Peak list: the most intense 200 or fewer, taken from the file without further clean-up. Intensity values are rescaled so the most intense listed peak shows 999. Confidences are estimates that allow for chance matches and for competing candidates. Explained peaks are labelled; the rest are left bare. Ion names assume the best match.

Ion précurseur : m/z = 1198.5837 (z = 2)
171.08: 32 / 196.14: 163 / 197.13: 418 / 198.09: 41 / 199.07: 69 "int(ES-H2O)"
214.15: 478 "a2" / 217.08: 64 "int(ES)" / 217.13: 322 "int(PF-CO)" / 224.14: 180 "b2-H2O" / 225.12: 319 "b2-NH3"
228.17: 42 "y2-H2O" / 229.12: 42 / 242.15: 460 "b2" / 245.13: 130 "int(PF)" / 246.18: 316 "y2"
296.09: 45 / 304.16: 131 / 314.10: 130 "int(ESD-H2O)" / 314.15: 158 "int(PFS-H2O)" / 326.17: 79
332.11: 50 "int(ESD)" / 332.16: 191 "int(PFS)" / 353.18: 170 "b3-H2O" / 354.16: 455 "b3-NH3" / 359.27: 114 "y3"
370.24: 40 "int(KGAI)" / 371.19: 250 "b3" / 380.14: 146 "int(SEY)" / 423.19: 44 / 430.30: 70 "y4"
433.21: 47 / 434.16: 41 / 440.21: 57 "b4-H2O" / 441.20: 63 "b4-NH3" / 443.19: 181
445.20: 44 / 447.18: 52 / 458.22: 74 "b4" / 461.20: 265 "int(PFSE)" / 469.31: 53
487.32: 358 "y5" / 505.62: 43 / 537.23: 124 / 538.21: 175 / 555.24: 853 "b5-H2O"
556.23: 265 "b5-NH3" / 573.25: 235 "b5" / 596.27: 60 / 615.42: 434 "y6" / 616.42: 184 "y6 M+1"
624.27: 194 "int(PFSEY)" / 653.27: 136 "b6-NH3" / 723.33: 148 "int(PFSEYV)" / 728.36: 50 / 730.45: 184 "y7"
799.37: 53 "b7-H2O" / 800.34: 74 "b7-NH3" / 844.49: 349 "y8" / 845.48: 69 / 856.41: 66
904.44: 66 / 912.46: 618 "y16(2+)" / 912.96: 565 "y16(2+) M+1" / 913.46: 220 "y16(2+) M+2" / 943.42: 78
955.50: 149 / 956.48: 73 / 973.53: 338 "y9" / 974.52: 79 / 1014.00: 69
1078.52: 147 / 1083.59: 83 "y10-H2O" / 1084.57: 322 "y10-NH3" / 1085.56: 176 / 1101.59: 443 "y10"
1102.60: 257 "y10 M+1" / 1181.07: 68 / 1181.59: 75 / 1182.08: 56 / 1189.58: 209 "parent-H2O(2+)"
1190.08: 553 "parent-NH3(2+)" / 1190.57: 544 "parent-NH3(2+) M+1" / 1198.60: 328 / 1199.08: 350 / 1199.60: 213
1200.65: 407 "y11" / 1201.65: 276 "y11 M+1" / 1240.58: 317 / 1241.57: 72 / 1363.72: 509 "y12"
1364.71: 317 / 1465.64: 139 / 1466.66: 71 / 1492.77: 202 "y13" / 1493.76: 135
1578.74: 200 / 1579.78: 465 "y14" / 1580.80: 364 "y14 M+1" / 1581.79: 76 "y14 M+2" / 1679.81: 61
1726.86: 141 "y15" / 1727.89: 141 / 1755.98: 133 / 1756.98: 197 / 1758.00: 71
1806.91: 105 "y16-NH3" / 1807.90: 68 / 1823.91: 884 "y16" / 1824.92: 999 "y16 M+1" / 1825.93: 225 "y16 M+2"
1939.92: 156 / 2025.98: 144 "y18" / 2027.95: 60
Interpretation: QLESDPFSEYVQENDKGAIVK
Match confidence: 99%
Mods: none
Elemental formula: C105H162N26O38
Intensity explained: 74%
Backbone bonds with an ion: 18 of 20
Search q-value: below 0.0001
Neutral mass: 2395.153 Da
Residues the ladder does not order: Q1-L2, V20-K21

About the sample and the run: The digestion used trypsin. The instrument was Q Exactive.